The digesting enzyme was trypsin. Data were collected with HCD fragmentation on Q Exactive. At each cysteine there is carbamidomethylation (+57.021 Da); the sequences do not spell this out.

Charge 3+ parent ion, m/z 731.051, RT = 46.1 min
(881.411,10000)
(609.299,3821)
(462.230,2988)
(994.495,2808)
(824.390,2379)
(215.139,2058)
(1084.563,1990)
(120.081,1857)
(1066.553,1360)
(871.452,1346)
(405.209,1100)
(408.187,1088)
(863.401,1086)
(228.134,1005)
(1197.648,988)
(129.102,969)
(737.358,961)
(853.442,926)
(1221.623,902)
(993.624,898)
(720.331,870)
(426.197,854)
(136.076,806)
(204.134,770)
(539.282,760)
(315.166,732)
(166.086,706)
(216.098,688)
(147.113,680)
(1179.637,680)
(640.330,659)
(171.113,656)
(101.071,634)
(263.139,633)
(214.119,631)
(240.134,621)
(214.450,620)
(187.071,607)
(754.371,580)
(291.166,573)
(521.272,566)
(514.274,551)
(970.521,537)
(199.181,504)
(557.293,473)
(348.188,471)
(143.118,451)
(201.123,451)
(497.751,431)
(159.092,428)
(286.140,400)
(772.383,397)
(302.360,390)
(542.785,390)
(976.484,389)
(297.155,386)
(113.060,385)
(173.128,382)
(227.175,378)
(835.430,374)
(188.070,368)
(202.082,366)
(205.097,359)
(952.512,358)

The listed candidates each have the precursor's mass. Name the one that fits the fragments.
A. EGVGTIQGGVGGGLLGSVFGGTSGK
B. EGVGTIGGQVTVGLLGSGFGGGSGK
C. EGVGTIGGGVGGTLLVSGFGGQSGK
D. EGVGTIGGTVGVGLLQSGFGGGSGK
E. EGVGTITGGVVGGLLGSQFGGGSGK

Which one? E, EGVGTITGGVVGGLLGSQFGGGSGK. The b and y ions that match come to 7 for A, 10 for B, 9 for C, 17 for D and 21 for E.

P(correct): 0.99
Ion assignments: y1 147.11; y2 204.13; y3 291.17; y4 348.19; y5 405.21; y6 462.23; y7 609.30; y8 737.36; y9 824.39; y10 881.41; y11 994.50; y11++ 497.75; y14 1221.62; b2 187.07; b3 286.14; b6 557.29; b9 772.38; b10 871.45; b11 970.52; b13 1084.56; b14 1197.65; y1-H2O 129.10; y4-NH3++ 166.09; y8-NH3 720.33; y10-H2O 863.40; y11-H2O 976.48; b5-H2O 426.20; b6-H2O 539.28; b7-H2O 640.33; b9-H2O 754.37; b10-H2O 853.44; b11-H2O 952.51; b13-H2O 1066.55; b14-H2O 1179.64; GL-CO internal 143.12; GL internal 171.11; LL-CO internal 199.18; GGS internal 202.08; FG internal 205.10; GVG internal 214.12; TI internal 215.14; SQ internal 216.10; LL internal 227.18; GGL internal 228.13; GVGT internal 315.17; imm(Q) 101.07; imm(F) 120.08